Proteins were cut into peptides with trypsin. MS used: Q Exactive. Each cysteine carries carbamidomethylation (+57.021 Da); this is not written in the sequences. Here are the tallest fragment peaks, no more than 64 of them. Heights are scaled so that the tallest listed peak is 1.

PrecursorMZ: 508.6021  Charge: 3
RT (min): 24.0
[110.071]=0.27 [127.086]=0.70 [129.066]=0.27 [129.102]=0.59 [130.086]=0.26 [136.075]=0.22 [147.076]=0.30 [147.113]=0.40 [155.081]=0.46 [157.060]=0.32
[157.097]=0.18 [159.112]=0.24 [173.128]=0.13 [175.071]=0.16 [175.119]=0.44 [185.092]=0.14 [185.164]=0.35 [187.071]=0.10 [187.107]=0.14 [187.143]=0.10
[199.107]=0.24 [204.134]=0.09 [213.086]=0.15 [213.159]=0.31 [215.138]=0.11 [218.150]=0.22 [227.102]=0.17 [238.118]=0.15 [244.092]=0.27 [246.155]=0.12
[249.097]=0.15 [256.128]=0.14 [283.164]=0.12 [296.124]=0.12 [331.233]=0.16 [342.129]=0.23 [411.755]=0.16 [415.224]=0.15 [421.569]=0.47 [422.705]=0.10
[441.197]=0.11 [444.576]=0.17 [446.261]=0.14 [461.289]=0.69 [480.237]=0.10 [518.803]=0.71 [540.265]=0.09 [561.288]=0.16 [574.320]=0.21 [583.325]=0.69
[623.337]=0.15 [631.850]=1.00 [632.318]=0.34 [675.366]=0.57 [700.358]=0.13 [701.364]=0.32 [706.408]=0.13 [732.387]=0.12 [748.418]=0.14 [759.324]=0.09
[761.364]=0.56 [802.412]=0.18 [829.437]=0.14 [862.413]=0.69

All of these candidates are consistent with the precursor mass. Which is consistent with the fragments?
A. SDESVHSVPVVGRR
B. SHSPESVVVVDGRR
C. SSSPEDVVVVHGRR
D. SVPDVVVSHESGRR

Option: C; peptide: SSSPEDVVVVHGRR.

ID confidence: firm, 99%
Annotated peaks: [(175.119, "y1"), (411.755, "y7++"), (461.289, "y8++"), (518.803, "y9++"), (583.325, "y10++"), (631.850, "y11++"), (421.569, "y11+++"), (675.366, "y12++"), (175.071, "b2"), (706.408, "y6-NH3"), (574.320, "y10-H2O++"), (623.337, "y11-NH3++"), (157.060, "b2-H2O"), (244.092, "b3-H2O"), (147.076, "a2"), (342.129, "int(PED)"), (441.197, "int(PEDV)"), (540.265, "int(PEDVV)"), (110.071, "Imm-H")]